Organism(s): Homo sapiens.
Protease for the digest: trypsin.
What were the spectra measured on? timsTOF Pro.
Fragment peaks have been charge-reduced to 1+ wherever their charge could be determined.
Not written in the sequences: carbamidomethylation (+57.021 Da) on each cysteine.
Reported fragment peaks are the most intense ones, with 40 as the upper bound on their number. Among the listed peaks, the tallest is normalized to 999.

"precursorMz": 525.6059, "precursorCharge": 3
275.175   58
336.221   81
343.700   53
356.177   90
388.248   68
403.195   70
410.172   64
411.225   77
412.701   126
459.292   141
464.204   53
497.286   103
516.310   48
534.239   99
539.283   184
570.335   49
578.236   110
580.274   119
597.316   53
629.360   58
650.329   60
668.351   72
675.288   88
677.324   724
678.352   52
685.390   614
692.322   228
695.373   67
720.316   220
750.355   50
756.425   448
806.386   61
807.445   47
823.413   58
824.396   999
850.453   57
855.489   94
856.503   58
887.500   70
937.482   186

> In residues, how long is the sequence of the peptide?
Number of residues: 14.

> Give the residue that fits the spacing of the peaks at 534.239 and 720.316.
The spacing of 186.077 matches tryptophan (W), whose residue mass is 186.079.

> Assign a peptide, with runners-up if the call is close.
MYAPAWVAPEALQK, confident

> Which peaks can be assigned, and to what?
y6 685.390, y7 756.425, a6 692.322, b6 720.316, internal PEALQ 539.283, y4 459.292, b5 534.239, y8 855.489, internal PEAL 411.225, y6-NH3 668.351, internal YAPA 403.195, y3 388.248, y2 275.175, y5-H2O 570.335

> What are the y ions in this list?
y2, y3, y4, y6, y7 and y8.

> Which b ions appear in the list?
b5 and b6.

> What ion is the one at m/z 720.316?
m/z 720.316 = b6; the first 6 residues (MYAPAW), charge 1+.

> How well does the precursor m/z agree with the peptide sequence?
Theoretical m/z 525.6060; mass error -0.3 ppm.